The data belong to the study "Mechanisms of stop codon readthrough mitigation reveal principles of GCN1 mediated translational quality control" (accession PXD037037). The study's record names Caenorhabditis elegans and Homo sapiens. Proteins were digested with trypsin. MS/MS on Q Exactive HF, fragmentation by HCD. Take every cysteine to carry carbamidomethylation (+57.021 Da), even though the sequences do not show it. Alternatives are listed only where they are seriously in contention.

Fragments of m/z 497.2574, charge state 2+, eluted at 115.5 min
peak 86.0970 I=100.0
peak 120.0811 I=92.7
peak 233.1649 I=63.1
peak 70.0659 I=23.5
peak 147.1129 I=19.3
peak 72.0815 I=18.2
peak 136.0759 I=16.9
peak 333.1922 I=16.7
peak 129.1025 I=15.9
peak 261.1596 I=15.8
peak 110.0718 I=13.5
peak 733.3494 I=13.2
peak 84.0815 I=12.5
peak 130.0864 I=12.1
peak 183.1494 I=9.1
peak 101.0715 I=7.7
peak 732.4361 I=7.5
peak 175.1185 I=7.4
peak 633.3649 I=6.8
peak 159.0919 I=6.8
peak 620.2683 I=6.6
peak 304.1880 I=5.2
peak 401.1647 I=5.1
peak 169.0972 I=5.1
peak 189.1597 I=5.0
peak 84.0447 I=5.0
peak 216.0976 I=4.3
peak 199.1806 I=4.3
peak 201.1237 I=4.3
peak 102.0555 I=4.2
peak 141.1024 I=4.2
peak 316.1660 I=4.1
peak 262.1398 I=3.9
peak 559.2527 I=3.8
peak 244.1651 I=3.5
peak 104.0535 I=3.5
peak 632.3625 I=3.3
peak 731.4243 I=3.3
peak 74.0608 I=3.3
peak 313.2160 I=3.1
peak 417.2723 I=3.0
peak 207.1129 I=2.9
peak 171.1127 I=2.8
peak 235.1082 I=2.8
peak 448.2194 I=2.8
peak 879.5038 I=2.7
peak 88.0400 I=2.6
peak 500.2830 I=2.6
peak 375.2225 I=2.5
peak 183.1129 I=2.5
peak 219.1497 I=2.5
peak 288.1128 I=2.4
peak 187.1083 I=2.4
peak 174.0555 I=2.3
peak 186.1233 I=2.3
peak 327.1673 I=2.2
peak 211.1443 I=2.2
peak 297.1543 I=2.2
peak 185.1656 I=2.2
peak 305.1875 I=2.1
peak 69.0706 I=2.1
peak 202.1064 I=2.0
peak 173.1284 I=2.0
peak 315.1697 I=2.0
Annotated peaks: 84.08 is Imm-K-NH3; 86.10 is Imm-L/I; 88.04 is Imm-D; 120.08 is Imm-F; 129.10 is y1-H2O; 130.09 is y1-NH3; 147.11 is y1; 159.09 is Imm-W; 171.11 is LG internal; 233.16 is a2; 261.16 is b2; 316.17 is y2-NH3; 333.19 is y2; 401.16 is LGDD internal; 448.22 is y3; 620.27 is y5; 733.35 is y6
ID: FILGDDWK, 98%
PTMs: none; Intensity explained: 63%; Backbone bonds with an ion: 5 of 7; Protein match: Cytosolic purine 5'-nucleotidase (ntfc-1, Q95X21); Observed mass: 992.500 Da; Order not shown by the fragments: F1-I2, G4-D5